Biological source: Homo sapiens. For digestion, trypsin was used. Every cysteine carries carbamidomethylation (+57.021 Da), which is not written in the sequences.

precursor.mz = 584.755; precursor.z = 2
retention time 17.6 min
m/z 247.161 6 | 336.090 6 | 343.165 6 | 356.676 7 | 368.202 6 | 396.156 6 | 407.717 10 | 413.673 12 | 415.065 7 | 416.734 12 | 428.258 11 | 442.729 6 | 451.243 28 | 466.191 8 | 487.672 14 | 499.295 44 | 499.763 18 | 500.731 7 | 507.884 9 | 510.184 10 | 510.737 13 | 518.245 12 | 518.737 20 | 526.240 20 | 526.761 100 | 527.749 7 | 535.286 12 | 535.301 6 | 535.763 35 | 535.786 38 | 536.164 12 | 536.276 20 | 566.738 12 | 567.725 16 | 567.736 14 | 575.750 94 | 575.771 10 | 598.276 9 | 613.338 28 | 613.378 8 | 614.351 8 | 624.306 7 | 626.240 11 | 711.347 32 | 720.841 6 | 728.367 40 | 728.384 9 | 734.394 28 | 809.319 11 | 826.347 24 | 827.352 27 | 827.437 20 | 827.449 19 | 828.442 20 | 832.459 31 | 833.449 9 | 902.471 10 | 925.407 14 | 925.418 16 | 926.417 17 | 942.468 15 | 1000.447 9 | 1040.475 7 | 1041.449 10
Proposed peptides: {"QDVDNAS[+79.9663]LAR": 0.99}
Mods: phosphorylation on S7; Formula: C43H74N15O21P; Calculated mass: 1167.4921 Da; Share of listed intensity explained: 38%
Assignments: 526.240 [y4] | 826.347 [y7 +DNA] | 413.673 [y7++] | 925.418 [y8 +V] | 343.165 [b3 +QDV] | 428.258 [y4-H3PO4] | 499.295 [y5-H3PO4] | 613.338 [y6-H3PO4] | 728.367 [y7-H3PO4] | 809.319 [y7-NH3] | 827.437 [y8-H3PO4] | 942.468 [y9-H3PO4] | 626.240 [b6-NH3] | 535.763 [precursor-H3PO4++] | 575.750 [precursor-H2O++] | 828.442 [y8-H3PO4 iso1] | 926.417 [y8 iso1]